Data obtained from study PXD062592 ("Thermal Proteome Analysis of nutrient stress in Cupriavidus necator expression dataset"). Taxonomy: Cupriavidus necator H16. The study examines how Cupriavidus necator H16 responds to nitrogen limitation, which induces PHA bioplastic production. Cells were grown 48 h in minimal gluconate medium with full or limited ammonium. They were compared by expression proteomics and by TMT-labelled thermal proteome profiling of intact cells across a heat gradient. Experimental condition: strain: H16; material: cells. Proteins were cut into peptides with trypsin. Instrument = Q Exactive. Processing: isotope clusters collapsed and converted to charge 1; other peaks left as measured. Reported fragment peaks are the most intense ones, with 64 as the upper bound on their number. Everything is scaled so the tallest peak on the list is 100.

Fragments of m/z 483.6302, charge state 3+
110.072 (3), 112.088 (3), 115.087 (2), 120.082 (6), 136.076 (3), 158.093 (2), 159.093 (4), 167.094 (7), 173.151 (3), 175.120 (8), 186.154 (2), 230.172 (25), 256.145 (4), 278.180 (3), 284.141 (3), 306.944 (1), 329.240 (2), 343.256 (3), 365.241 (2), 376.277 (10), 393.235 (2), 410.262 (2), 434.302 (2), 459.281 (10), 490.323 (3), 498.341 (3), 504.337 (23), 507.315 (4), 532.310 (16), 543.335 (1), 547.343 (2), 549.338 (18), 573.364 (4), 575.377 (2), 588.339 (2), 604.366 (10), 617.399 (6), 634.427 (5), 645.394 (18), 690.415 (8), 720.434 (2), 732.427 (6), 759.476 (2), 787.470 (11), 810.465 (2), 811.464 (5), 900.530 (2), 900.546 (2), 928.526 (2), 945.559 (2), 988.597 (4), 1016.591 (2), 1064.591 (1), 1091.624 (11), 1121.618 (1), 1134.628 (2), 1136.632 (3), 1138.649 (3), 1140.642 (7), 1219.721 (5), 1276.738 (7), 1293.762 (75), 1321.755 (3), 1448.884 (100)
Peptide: [+229.1629]-YRLPWAGK[+229.1629]
Match probability: 99%
Mods: a TMT 6/10/11-plex tag on the N-terminus and a TMT 6/10/11-plex tag on K8
Molecular formula: C64[13C]8H111N15[15N]2O14
Calculated mass: 1447.8705 Da
Precursor error: -1.2 ppm
Matched intensity: 53%
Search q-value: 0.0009
Neutral mass: 1447.869 Da
Stretches of unproven order: none
Annotated peaks: imm. R-NH3 at 112.088, imm. Y at 136.076, imm. W at 159.093, intact tag at 230.172, a1 at 365.241, y1 at 376.277, b1 at 393.235, y3 at 504.337, b2-NH3 at 532.310, b2 at 549.338, a3 at 634.427, b3-NH3 at 645.394, y4 at 690.415, b4 at 759.476, y5 at 787.470, y6 at 900.546, b5-NH3 at 928.526, b5 at 945.559, a6 at 988.597, b6 at 1016.591, prec at 1448.884